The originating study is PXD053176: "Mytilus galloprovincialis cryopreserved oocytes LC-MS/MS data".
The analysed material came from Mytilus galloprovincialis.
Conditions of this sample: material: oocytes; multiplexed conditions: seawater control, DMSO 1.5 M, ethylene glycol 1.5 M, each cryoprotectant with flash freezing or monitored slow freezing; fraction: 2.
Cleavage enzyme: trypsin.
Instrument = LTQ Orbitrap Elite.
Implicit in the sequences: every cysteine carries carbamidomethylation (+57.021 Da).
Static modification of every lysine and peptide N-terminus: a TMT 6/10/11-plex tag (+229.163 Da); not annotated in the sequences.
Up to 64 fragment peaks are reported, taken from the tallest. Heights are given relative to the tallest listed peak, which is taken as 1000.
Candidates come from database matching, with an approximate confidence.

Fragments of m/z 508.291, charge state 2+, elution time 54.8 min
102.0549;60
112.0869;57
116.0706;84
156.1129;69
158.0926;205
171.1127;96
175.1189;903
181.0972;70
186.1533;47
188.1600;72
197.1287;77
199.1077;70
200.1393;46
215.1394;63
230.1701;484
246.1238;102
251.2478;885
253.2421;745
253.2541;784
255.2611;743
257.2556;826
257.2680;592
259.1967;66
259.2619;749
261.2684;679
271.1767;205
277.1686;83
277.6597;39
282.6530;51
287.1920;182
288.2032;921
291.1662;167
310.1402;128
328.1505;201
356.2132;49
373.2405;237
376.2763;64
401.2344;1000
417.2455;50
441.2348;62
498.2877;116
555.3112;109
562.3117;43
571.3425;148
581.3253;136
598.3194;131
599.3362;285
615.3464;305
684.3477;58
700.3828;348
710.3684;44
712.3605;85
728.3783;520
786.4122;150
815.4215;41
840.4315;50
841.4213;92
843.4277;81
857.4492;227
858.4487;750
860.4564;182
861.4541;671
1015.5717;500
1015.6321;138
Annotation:
m/z 175.12: y1
m/z 288.20: y2
m/z 417.25: y3
m/z 615.35: y5
m/z 287.19: b1
m/z 401.23: b2
m/z 498.29: b3
m/z 599.34: b4
m/z 728.38: b5
m/z 158.09: y1-NH3
m/z 271.18: y2-NH3
m/z 598.32: y5-NH3
m/z 712.36: y6-NH3
m/z 581.33: b4-H2O
m/z 710.37: b5-H2O
m/z 259.20: a1
m/z 373.24: a2
m/z 571.34: a4
m/z 700.38: a5
m/z 1015.57: precursor
m/z 310.14: internal PTE-H2O
m/z 328.15: internal PTE
m/z 441.23: internal PTEI
m/z 102.05: imm(E)
m/z 112.09: imm(R-NH3)
m/z 230.17: intact tag
Match: GNPTEIR (99%)
PTMs: only the fixed ones | Elemental formula: C40[13C]4H75N12[15N]O14 | Bond coverage: 6 of 6 | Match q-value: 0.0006 | Protein match: Obscurin-RhoGEF (MGAL_10B050380, A0A8B6D3Z8) | Residues: 452-458 | Organism: Mytilus galloprovincialis | Precursor neutral mass: 1014.567 Da